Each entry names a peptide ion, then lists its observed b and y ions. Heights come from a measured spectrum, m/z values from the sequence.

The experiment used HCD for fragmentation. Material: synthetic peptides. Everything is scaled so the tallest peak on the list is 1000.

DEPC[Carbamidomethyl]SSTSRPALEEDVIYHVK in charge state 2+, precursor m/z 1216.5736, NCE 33
715.814 [1000][b13^2] 383.240 [934][y3] 546.303 [844][y4]
1093.987 [759][b19^2] 1674.691 [719][b15] 837.849 [604][b15^2]
887.383 [564][b16^2] 1886.844 [411][b17] 1159.060 [409][y20^2]
246.181 [390][y2] 758.456 [365][y6] 1143.521 [320][b20^2]
1020.405 [286][b9] 1773.760 [271][b16] 1412.742 [216][y12]
659.388 [186][y5] 1430.622 [173][b13] 873.483 [149][y7]
147.113 [133][y1] 943.925 [132][b17^2] 245.077 [113][b2]

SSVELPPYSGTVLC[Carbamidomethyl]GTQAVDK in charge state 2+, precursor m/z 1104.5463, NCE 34
846.917 [1000][y16^2] 1692.826 [619][y16] 403.182 [325][b4]
1595.773 [271][y15] 991.488 [224][y9] 274.140 [205][b3]
262.140 [192][y2] 1335.657 [182][y13] 878.404 [167][y8]
1248.625 [161][y12] 147.113 [148][y1] 718.373 [127][y7]
1547.741 [99][b15] 798.390 [88][y15^2] 432.245 [87][y4]
1090.556 [85][y10] 1498.721 [80][y14] 1017.489 [77][b10]
1017.514 [77][y19^2] 516.266 [70][b5] 175.071 [49][b2]
361.208 [43][y3] 560.304 [39][y5]

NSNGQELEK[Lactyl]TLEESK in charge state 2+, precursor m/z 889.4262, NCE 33
1148.604 [1000][y9] 706.362 [873][y6] 1035.520 [867][y8]
906.478 [812][y7] 1277.647 [799][y10] 202.082 [641][b2]
234.145 [629][y2] 492.230 [598][y4] 605.314 [500][y5]
1462.727 [437][y12] 147.113 [406][y1] 363.187 [394][y3]
373.147 [298][b4] 1405.706 [151][y11] 1576.770 [117][y13]
316.125 [87][b3] 501.205 [69][b5]

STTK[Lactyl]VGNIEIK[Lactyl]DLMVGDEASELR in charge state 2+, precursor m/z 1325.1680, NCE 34
876.406 [1000][y8] 975.474 [586][y9] 1534.742 [583][y13]
704.357 [575][y6] 1334.626 [566][y12] 1106.515 [539][y10]
1219.599 [527][y11] 1776.868 [387][y15] 1647.826 [319][y14]
288.203 [280][y2] 490.251 [277][b4] 575.315 [256][y5]
873.468 [194][b8] 175.119 [189][y1] 589.319 [170][b5]
504.278 [126][y4] 1889.953 [124][y16] 819.384 [103][y7]
189.087 [89][b2] 760.384 [70][b7] 417.246 [59][y3]
1002.501 [47][y17^2] 1002.510 [47][b9] 646.341 [36][b6]
1115.594 [29][b10] 1080.546 [29][y19^2]